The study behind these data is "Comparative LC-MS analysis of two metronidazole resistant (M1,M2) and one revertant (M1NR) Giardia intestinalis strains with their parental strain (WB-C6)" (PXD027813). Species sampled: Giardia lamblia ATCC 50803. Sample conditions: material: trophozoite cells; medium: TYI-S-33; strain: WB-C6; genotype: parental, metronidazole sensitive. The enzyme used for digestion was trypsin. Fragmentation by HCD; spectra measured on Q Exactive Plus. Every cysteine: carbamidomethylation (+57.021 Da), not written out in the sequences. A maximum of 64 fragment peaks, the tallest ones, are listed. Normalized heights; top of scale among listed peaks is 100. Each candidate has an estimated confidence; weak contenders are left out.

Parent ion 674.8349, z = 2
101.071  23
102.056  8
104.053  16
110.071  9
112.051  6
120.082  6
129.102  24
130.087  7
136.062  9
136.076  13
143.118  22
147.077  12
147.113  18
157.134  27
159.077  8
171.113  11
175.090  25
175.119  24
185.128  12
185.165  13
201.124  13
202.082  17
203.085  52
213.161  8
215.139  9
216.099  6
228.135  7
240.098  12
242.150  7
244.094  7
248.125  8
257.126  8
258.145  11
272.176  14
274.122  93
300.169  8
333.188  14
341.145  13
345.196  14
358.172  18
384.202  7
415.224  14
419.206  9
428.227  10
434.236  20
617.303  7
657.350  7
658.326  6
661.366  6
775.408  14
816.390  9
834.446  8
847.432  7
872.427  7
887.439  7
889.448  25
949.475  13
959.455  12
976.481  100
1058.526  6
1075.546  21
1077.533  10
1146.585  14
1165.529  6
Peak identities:
104.053,immonium M
143.118,AV-CO internal
159.077,SA internal
171.113,AV internal
175.090,a2
175.119,y1
202.082,SN internal
203.085,b2
215.139,LT internal
228.135,NL internal
242.150,AAV internal
258.145,AVS internal
274.122,b3
333.188,y3
434.236,y4
661.366,y6
775.408,y7
872.427,y8-NH3
889.448,y8
959.455,y9-NH3
976.481,y9
1058.526,y10-NH3
1075.546,y10
1146.585,y11
Putative peptide: MAAVSNNNLTSAR (0.95)
Chemical formula: C53H93N19O20S; Matched intensity: 55%; Cleavages seen: 9 of 12; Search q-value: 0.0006; From protein: Ankyrin repeat protein 1 (GL50803_0010911, A8B805); Species: Giardia intestinalis; Neutral mass: 1347.655 Da; Specificity: one end was not made by the enzyme; Order taken from the database: M1-A2, N8-L9, S11-A12